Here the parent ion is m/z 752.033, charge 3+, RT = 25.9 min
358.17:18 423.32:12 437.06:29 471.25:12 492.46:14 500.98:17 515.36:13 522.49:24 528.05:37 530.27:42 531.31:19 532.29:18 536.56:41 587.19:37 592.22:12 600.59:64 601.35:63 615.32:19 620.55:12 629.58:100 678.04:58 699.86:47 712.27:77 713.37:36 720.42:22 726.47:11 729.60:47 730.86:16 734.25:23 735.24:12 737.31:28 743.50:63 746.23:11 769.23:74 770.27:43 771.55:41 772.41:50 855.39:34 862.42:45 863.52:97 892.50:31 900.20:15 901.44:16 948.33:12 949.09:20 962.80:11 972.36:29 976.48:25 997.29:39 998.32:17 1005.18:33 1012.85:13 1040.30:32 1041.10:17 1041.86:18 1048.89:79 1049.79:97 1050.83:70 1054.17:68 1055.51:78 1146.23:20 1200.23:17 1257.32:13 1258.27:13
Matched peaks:
471.25	y5
528.05	y6 +G
615.32	y7 +S
712.27	y8 +P
769.23	y9 +G
900.20	y10 +M
997.29	y11 +P
1054.17	y12 +G
862.42	y19++
948.33	y21++ +GD
437.06	b6++
500.98	b8++ +AG
536.56	b9++ +A
1200.23	b10 +Q
600.59	b10++
1257.32	b11 +G
629.58	b11++
678.04	b12++ +P
743.50	b13++ +M
771.55	b14++ +G
892.50	b17++ +PSG
976.48	b19++ +PA
1005.18	b20++ +G
1040.30	b21++ +A
734.25	b13-H2O++
746.23	precursor-H2O+++
713.37	y8 M+1
770.27	y9 M+1
998.32	y11 M+1
Rank 1: [TMT6plex]-Q[Deamidated]GDRGEAGAQGPMGPSGPAGAR
Est. probability: 0.90
Competing matches: none
Mods: a TMT 6/10/11-plex tag on the N-terminus and deamidation on Q1
Chemical formula: C88[13C]4H149N30[15N]O33S
Matched intensity: 49%
Organism: Homo sapiens
Precursor neutral mass: 2253.077 Da

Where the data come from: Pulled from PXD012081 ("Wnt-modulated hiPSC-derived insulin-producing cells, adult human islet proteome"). The sample was sourced from Homo sapiens. Protein cleavage by trypsin. The instrument in this experiment was Orbitrap Fusion; ions were fragmented by CID. Fragment tolerance: 0.5 m/z.